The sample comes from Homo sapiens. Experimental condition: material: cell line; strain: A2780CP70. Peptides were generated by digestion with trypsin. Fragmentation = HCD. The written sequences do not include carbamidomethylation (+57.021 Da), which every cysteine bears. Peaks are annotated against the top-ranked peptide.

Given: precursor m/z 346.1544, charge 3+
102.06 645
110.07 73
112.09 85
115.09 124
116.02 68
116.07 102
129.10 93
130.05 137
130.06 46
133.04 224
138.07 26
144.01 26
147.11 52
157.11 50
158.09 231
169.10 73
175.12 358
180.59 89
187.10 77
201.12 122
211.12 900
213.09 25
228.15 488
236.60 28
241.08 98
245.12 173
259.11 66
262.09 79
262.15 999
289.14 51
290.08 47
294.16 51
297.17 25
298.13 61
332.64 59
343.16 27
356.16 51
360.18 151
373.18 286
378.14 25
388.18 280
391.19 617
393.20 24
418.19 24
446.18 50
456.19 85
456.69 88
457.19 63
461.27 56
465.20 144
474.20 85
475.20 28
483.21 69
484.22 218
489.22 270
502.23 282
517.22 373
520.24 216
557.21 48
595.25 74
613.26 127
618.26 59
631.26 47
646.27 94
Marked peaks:
  175.12 y1+ +R
  262.15 y2+ +S
  391.19 y3+ +E
  520.24 y4+ +E
  483.21 y7++ +RCE
  228.15 b2+ +AR
  388.18 b3+ +C
  517.22 b4+ +E
  259.11 b4++
  646.27 b5+ +E
  157.11 y1-H2O+
  158.09 y1-NH3+
  373.18 y3-H2O+
  187.10 y3-H2O++
  502.23 y4-H2O+
  631.26 y5-H2O+
  474.20 y7-H2O++
  211.12 b2-NH3+
  360.18 a3+
  489.22 a4+
  618.26 a5+
  262.09 internal CE-CO
  290.08 internal CE
  446.18 internal RCE
  102.06 E immonium
  112.09 R-NH3 immonium
  133.04 C(cam) immonium
Assignment: ARCEEESR (99%)
Modified residues: only the fixed ones
Molecular formula: C38H65N15O17S
Calculated monoisotopic mass: 1035.4404 Da
Error: +1.0 ppm
Matched intensity: 73%
Backbone bonds with an ion: 7 of 7
Order taken from the database: none